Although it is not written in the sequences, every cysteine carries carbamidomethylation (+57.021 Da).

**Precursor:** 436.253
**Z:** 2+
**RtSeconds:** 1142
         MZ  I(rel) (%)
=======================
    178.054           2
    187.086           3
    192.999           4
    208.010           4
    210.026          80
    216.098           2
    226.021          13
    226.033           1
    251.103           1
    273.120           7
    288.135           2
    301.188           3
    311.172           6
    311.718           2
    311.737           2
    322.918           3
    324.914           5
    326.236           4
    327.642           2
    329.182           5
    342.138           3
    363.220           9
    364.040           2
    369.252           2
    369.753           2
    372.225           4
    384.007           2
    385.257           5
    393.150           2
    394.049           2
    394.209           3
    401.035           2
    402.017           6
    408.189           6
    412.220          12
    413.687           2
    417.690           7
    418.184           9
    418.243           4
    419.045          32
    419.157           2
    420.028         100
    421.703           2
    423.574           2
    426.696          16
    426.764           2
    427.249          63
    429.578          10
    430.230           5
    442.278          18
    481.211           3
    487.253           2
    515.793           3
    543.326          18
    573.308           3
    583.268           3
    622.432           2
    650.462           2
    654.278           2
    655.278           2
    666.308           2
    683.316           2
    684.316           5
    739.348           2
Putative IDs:
#1 AGSLTGPLR	confident
Molecular formula: C37H66N12O12; Matched intensity: 28%; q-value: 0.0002; Source protein: Holliday junction branch migration complex subunit RuvB (ruvB, P66757); Position in protein: 162-170; Protein's organism: Staphylococcus aureus
Peaks accounted for:
385.257  y3
442.278  y4
543.326  y5
372.225  y7++
216.098  b3
329.182  b4
430.230  b5
487.253  b6
363.220  y7-H2O++
311.172  b4-H2O
412.220  b5-H2O
301.188  a4
427.249  precursor-H2O++

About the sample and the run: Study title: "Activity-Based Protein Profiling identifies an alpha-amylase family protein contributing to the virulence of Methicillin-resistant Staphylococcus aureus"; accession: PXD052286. Organism of origin: Staphylococcus aureus. The sample: strain: USA300 JE2; material: cells; medium: tryptic soy agar with 100 mM MgCl2; time: 24 h growth; extract: streptavidin enrichment of probe-labelled proteins. Protease used: trypsin. The instrument was LTQ Orbitrap, and the fragmentation method was CID.